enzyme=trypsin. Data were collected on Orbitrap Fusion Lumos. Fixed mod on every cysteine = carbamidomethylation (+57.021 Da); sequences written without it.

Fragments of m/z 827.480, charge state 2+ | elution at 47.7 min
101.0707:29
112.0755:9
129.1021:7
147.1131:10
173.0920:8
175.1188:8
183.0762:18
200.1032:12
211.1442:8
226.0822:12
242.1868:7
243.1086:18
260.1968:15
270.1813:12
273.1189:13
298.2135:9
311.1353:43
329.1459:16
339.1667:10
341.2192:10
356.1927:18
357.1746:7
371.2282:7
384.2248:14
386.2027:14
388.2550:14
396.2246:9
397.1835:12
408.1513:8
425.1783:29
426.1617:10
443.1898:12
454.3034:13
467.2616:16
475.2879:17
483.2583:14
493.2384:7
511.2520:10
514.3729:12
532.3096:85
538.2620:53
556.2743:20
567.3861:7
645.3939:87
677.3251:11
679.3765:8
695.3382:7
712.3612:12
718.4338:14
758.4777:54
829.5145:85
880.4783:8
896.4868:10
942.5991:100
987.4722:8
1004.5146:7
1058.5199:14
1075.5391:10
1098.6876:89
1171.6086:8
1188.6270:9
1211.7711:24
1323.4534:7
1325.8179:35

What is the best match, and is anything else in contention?
EAQNLK(fo)LAIIGSQLK [fairly confident, 90%]

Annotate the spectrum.
147.1131 y1; 260.1968 y2; 388.2550 y3; 475.2879 y4; 532.3096 y5; 645.3939 y6; 758.4777 y7; 829.5145 y8; 942.5991 y9; 1098.6876 y10; 1211.7711 y11; 1325.8179 y12; 329.1459 b3; 443.1898 b4; 556.2743 b5; 712.3612 b6; 896.4868 b8; 129.1021 y1-H2O; 242.1868 y2-H2O; 371.2282 y3-NH3; 718.4338 y13-H2O^2; 183.0762 b2-H2O; 311.1353 b3-H2O; 425.1783 b4-H2O; 426.1617 b4-NH3; 538.2620 b5-H2O; 695.3382 b6-NH3; 173.0920 a2; 200.1032 internal AQ; 243.1086 internal QN; 270.1813 internal LK(fo); 273.1189 internal GSQ; 298.2135 internal LAI; 341.2192 internal K(fo)LA; 356.1927 internal QNL; 384.2248 internal NLK(fo); 386.2027 internal IGSQ; 454.3034 internal LK(fo)LA; 101.0707 Q immonium